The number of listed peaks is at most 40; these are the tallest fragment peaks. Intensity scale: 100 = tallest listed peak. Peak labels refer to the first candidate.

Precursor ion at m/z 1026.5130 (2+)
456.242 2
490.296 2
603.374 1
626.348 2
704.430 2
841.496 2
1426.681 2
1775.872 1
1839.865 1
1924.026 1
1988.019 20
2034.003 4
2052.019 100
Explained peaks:
ion	m/z
y4	490.296
y5	603.374
y6	704.430
y7	841.496
y12	1426.681
y16	1839.865
b4	456.242
b6	626.348
y16-CH4SO	1775.872
precursor	2052.019
Plausible peptides:
#1 VLNEAVGAM[+15.9949]M[+15.9949]YHTITLTR, fairly high, 90%
PTMs: oxidation on M9 and oxidation on M10 | Formula: C88H146N24O28S2 | Calculated monoisotopic mass: 2051.0180 Da | Error: -3.2 ppm | Bond coverage: 7 of 17 | Protein match: C-terminal-binding protein 2 (Ctbp2, P56546) | Position in protein: 72-89 | Order taken from the database: V1-L2, N3-E4, A5-V6, G7-Y11, T15-R18

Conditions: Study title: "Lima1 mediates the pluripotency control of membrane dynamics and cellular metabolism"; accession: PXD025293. Sample from Mus musculus. Sample conditions: treatment: proximity-dependent biotinylation of Lima1 interactors; extract: anti-biotin antibody enrichment of biotinylated peptides. Peptides were produced with trypsin as the protease. The instrument was timsTOF Pro. The software merged each recognised isotope cluster into one peak at charge 1.